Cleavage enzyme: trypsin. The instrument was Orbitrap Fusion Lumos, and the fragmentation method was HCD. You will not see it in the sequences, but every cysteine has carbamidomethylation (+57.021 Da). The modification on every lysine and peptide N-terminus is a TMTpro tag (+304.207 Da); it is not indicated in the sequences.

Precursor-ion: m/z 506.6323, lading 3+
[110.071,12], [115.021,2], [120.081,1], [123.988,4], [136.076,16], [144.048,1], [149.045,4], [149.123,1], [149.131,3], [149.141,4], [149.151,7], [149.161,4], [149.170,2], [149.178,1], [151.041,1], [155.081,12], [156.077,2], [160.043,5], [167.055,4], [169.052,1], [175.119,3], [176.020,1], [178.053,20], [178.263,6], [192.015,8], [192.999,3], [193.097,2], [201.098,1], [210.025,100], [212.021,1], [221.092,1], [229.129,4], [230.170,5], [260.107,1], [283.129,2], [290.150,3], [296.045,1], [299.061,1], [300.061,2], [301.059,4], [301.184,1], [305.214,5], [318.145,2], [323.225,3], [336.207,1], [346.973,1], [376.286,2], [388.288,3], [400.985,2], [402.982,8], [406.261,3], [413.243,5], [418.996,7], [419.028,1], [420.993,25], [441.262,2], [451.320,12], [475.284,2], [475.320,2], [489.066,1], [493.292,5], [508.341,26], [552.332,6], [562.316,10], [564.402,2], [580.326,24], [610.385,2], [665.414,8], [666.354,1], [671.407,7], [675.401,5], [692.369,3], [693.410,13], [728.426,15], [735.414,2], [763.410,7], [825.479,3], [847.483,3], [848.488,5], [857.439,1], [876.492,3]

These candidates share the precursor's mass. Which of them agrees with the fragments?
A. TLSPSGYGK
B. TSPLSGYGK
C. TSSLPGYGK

C fits best. Number of matched b and y ions: 7 for A, 8 for B and 12 for C.

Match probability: 99%
Annotation: 136.076 -> imm(Y) | 305.214 -> tag ion | 318.145 -> int PGY | 336.207 -> y3^2 | 406.261 -> b1 | 413.243 -> y5^2 | 451.320 -> y1 | 475.284 -> b2-H2O | 493.292 -> b2 | 508.341 -> y2 | 552.332 -> a3 | 562.316 -> b3-H2O | 580.326 -> b3 | 665.414 -> a4 | 671.407 -> y3 | 675.401 -> b4-H2O | 693.410 -> b4 | 728.426 -> y4 | 825.479 -> y5 | 847.483 -> b6